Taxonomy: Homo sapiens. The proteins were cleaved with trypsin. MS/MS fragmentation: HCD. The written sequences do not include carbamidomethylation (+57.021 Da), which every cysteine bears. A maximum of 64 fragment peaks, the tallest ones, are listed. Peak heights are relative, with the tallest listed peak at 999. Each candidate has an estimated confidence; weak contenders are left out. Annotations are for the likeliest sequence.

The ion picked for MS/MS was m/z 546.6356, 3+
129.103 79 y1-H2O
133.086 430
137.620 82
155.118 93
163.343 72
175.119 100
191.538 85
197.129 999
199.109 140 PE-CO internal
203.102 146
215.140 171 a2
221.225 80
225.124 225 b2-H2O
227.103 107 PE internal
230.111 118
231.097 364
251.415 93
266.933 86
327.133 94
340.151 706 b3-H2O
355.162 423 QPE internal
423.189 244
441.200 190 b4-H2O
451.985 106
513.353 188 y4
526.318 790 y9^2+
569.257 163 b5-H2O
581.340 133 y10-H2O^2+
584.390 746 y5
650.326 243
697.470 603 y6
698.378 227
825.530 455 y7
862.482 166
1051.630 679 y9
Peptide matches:
  (+42.01)-SLDTQPEQLALRPK (0.90)
PTMs: acetylation on the N-terminus
Formula: C71H120N20O24
Calculated mass: 1636.8784 Da
Precursor mass error: +4.0 ppm
From protein: Apoptosis-inducing factor 3 (AIFM3, Q96NN9)
Measured neutral mass: 1636.885 Da